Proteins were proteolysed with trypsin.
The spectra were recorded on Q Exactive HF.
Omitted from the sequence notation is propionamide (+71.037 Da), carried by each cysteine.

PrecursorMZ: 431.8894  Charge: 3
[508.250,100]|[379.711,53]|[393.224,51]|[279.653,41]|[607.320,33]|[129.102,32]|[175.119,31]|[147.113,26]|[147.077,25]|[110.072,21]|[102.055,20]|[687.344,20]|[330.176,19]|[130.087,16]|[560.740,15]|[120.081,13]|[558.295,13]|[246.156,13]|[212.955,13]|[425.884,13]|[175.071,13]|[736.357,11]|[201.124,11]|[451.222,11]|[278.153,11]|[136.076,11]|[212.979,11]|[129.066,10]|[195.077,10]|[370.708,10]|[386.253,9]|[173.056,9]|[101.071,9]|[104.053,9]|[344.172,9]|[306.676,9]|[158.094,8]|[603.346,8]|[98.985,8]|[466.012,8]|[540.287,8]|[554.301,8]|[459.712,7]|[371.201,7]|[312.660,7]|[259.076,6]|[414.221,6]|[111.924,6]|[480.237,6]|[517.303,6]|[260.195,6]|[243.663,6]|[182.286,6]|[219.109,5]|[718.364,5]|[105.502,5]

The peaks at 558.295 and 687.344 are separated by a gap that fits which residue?
A residue mass of 129.043, that of glutamate (E), matches the observed gap of 129.049.

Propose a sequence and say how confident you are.
RTKGDEVDFAR
Conf.: 99%
Other contenders: -

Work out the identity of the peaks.
y4 508.250, y3 393.224, b5++ 279.653, y5 607.320, y1 175.119, E immonium 102.055, b6 687.344, F immonium 120.081, b5 558.295, y2 246.156, p-H2O+++ 425.884, y6 736.357, b8++ 451.222, b3 386.253, internal-GD 173.056, b6++ 344.172, y1-NH3 158.094, b5-H2O 540.287, y6-H2O 718.364

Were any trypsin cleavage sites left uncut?
The sequence shows 2: after R1 and K3.

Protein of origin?
N(G),N(G)-dimethylarginine dimethylaminohydrolase 1 (DDAH1, P56965), residues 32 to 42.